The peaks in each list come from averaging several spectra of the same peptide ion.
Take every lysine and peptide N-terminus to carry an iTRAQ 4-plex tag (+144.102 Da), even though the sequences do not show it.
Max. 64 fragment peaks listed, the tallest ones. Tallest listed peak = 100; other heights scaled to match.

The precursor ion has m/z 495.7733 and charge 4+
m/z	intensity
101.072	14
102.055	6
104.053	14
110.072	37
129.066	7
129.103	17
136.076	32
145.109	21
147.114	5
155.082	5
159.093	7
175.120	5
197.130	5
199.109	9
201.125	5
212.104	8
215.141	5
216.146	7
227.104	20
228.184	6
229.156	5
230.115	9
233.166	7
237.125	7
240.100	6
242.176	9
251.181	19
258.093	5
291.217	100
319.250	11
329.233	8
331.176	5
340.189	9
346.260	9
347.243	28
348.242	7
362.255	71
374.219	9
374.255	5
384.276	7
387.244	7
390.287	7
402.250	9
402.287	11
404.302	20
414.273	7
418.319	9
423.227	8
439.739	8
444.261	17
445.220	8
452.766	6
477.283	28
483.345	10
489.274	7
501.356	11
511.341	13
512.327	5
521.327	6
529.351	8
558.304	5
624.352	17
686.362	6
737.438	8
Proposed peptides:
1) ALTVPELTQQMFDAK | confident
Protein: Tubulin beta chain (PF10_0084, Q7KQL5); Organism: Plasmodium falciparum; Residues whose order the peaks leave open: T3-V4, P5-M11
Marked peaks:
- immonium Q, 101.072
- immonium E, 102.055
- immonium M, 104.053
- cleaved tag, 145.109
- b1, 216.146
- y1, 291.217
- b2, 329.233
- internal PEL, 340.189
- y2, 362.255
- a3, 402.287
- y3, 477.283
- a4, 501.356
- b4-H2O, 511.341
- b4, 529.351
- y4, 624.352
- b6-H2O, 737.438

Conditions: The sample under study is from Plasmodium falciparum. Method used for fragmentation: HCD.